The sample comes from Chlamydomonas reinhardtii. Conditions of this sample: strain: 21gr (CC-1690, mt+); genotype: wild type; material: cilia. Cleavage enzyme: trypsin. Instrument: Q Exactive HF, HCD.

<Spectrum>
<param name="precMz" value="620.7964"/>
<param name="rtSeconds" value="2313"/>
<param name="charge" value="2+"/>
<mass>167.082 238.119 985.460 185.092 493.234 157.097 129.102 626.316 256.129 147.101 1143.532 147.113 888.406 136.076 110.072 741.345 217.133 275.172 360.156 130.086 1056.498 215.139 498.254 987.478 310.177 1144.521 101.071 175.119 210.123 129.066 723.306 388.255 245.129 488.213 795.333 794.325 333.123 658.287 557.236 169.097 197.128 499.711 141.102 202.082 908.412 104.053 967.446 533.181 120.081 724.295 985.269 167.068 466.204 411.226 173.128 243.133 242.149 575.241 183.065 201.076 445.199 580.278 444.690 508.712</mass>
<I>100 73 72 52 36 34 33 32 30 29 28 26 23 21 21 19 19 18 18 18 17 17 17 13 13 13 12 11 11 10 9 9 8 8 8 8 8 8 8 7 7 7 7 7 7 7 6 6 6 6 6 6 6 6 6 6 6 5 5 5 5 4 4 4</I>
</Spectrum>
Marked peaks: 147.113 y(1)+ +K | 310.177 y(2)+ +Y | 411.226 y(3)+ +T | 498.254 y(4)+ +S | 626.316 y(6)+ +GA | 741.345 y(7)+ +D | 888.406 y(8)+ +F | 985.460 y(9)+ +P | 493.234 y(9)++ | 1056.498 y(10)+ +A | 1143.532 y(11)+ +S | 185.092 b(2)+ +PS | 256.129 b(3)+ +A | 129.102 y(1)-H2O+ | 130.086 y(1)-NH3+ | 967.446 y(9)-H2O+ | 167.082 b(2)-H2O+ | 238.119 b(3)-H2O+ | 157.097 a(2)+ | 101.071 int(GA-CO) | 129.066 int(GA) | 141.102 int(AP-CO) | 169.097 int(AP) | 217.133 int(PF-CO) | 245.129 int(PF) | 360.156 int(PFD) | 488.213 int(PFDGA) | 120.081 imm. F | 136.076 imm. Y
Proposed peptide: PSAPFDGASTYK - high, 99%
Modifications: none
Elemental formula: C56H81N13O19
Explained intensity: 71%
Protein match: Uncharacterized protein (CHLRE_14g613550v5, A0A2K3CXE3)
Position in protein: 262-273
Taxon: Chlamydomonas reinhardtii
Precursor neutral mass: 1239.578 Da